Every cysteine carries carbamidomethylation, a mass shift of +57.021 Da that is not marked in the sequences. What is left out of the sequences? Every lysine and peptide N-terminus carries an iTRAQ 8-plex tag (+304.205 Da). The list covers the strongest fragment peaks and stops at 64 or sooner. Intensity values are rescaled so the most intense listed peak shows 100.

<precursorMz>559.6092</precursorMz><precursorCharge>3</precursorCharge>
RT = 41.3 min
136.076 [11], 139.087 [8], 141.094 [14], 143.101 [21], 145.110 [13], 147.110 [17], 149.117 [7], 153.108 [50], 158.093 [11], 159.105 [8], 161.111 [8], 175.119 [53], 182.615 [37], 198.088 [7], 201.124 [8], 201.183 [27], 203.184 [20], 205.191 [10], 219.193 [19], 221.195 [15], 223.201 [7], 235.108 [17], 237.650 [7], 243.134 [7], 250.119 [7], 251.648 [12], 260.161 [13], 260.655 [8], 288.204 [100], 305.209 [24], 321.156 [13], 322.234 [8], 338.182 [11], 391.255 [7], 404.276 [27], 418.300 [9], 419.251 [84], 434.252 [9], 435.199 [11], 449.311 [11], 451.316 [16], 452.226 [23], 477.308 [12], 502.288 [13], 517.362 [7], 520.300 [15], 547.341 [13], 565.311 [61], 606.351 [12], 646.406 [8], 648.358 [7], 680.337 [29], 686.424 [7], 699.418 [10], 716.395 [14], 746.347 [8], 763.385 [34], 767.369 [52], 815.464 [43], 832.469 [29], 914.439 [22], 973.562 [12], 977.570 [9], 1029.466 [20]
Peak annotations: y1 175.119 | y2 338.182 | y3 452.226 | y4 565.311 | y5 680.337 | y6 767.369 | y7 914.439 | y8 1029.466 | b2 520.300 | b3 648.358 | b4 763.385 | y1-NH3 158.093 | y2-NH3 321.156 | y3-NH3 435.199 | b2-H2O 502.288 | imm. Y 136.076
Best hit: NTQDFSDINYR (confident, 99%)
Mods: only the fixed ones; Elemental formula: C65[13C]7H109N20[15N]O25; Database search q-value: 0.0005; Measured neutral mass: 1675.806 Da

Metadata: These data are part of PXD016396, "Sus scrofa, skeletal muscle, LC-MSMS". Material from Sus scrofa domesticus was analysed. Sample details: run type: fraction series; strain: Duroc x Landrace x Large White crossbred; material: longissimus dorsi skeletal muscle; multiplexed diets: control (1.31% lysine), lysine deficiency (0.83% lysine), lysine rescue, pooled reference; fraction: 10. Digested with trypsin. The peptide ions were fragmented by HCD; the mass spectrometer was Orbitrap Fusion.